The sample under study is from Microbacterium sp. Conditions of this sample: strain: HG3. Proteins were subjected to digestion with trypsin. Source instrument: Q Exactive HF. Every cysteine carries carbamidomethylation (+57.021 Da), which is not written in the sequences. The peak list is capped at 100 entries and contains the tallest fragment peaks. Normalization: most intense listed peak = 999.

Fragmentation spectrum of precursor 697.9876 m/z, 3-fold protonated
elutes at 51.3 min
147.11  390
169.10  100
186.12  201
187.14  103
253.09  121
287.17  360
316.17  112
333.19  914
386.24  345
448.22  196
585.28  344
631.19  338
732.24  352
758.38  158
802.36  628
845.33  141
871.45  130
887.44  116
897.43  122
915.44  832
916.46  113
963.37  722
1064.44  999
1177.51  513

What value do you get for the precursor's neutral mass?
(m/z − 1.00728) × 3 = 2090.941 Da.

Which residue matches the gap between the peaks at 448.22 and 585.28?
It works out to 137.06, which fits histidine (H) (residue mass 137.06).

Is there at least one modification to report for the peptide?
None to report.

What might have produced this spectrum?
{"TGKVDEDGILTCSMHDWK": 0.99}

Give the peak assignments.
147.11 is y1, 333.19 is y2, 448.22 is y3, 585.28 is y4, 963.37 is y7, 1064.44 is y8, 1177.51 is y9, 287.17 is b3, 386.24 is b4, 802.36 is b8, 915.44 is b9, 316.17 is y2-NH3, 897.43 is b9-H2O, 887.44 is a9, 186.12 is int. GK, 253.09 is int. HD

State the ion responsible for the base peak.
m/z 1064.44 represents y8, namely the last 8 residues (TCSMHDWK), charge 1+.

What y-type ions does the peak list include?
y1, y2, y3, y4, y7, y8 and y9.

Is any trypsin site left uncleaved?
1; cleavage was missed after K3.

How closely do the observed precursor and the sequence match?
The theoretical m/z is 697.9873, which gives an error of +0.4 ppm.